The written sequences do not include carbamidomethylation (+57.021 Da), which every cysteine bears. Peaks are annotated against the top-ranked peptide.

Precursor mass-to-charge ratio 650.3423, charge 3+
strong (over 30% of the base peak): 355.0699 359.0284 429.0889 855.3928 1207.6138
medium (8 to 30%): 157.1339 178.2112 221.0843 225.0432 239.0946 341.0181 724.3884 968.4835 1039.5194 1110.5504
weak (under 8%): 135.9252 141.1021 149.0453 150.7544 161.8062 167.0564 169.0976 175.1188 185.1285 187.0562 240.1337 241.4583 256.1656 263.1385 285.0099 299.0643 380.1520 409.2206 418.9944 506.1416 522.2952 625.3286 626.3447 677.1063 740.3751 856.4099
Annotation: [(175.12, "y1 +R"), (409.22, "y3 +FS"), (522.30, "y4 +I"), (740.38, "y5 +W(diox)"), (855.39, "y6 +D"), (968.48, "y7 +L"), (1039.52, "y8 +A"), (1110.55, "y9 +A"), (1207.61, "y10 +P"), (185.13, "b2 +AL"), (256.17, "b3 +A"), (625.33, "b8-H2O"), (724.39, "b9-H2O"), (157.13, "a2"), (240.13, "internal PAA")]
Peptide candidates:
  ALAATAGSVPAALDW(diox)IFSR (strong)
PTMs: dioxidation on W15
Calculated monoisotopic mass: 1948.0054 Da
Precursor mass error: -0.2 ppm
Cleavages seen: 11 of 18
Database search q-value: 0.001
From protein: Ubiquitin carboxyl-terminal hydrolase (LOC113501723, A0A7E5WEZ2)
Position in protein: 703-721
Residues whose order the peaks leave open: A1-L2, A4-V9, F17-S18

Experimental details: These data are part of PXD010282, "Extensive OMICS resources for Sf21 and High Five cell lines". Species in the dataset: Spodoptera frugiperda and Trichoplusia ni. Sample conditions: strain: High Five; material: cells; extract: tryptic peptides, high pH reversed-phase prefractionated; method: MaxQuant Andromeda peak list, HCD FTMS. Cleaved with trypsin. Note that fragments of known charge are reported as if singly charged.